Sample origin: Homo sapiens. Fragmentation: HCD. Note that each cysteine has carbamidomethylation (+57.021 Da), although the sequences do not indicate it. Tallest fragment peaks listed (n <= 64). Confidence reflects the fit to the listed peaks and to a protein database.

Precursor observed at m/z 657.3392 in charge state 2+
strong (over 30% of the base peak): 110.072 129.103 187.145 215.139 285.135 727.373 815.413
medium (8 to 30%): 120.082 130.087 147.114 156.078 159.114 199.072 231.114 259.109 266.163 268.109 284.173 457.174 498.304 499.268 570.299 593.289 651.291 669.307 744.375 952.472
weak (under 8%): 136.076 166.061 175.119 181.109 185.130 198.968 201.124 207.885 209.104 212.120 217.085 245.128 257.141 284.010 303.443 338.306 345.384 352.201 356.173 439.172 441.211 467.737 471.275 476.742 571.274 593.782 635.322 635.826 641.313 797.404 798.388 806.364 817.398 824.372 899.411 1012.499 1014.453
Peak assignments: 110.072 [Imm-H], 120.082 [Imm-F], 129.103 [y1-H2O+], 130.087 [y1-NH3+], 147.114 [y1+], 181.109 [int. HA-CO], 187.145 [a2+], 199.072 [int. DT-H2O], 209.104 [int. HA], 215.139 [b2+], 217.085 [int. DT], 257.141 [int. FH-CO], 266.163 [y2-H2O+], 284.173 [y2+], 285.135 [int. FH], 352.201 [int. TLH], 356.173 [int. FHA], 467.737 [y8-H2O++], 471.275 [a4+], 476.742 [y8++], 498.304 [y4+], 499.268 [b4+], 744.375 [y6+], 797.404 [y7-H2O+], 798.388 [y7-NH3+], 815.413 [y7+], 899.411 [b8-H2O+], 952.472 [y8+], 1012.499 [b9-H2O+]
Top hit: TLFHAMDTLHK
Probability correct: 99%
Chemical formula: C59H92N16O16S; Calculated monoisotopic mass: 1312.6598 Da; Error: +3.1 ppm; Backbone bonds with an ion: 7 of 10; Protein match: Metastasis-associated protein MTA1 (MTA1, Q13330); Taxon: Homo sapiens; Precursor neutral mass: 1312.664 Da; Order not fixed by the main ion series: T1-L2, M6-D7, T8-L9